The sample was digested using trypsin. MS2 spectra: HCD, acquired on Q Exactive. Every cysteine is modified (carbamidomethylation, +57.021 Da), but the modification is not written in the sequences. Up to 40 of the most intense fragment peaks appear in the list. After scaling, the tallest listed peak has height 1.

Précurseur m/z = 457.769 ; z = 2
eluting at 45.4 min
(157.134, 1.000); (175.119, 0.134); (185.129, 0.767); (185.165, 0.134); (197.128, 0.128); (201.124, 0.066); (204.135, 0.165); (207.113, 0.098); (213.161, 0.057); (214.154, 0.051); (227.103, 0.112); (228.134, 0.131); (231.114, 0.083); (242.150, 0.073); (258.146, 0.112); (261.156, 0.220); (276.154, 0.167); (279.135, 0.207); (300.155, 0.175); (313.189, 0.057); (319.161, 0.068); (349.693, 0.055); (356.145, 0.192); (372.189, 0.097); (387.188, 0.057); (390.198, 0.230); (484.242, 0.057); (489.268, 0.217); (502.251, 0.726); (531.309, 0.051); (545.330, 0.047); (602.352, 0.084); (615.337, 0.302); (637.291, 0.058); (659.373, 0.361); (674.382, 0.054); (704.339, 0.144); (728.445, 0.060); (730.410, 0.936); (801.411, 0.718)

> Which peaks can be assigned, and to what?
204.135 (y2 +GK) | 261.156 (y3 +G) | 390.198 (y4 +E) | 489.268 (y5 +V) | 602.352 (y6 +L) | 659.373 (y7 +G) | 730.410 (y8 +A) | 185.129 (b2 +LA) | 313.189 (b4 +AG) | 372.189 (y4-H2O) | 157.134 (a2) | 185.165 (int. LV-CO) | 213.161 (int. LV) | 242.150 (int. AGL)

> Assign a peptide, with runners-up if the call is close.
LAAGLVEGGK
Estimated probability: 99%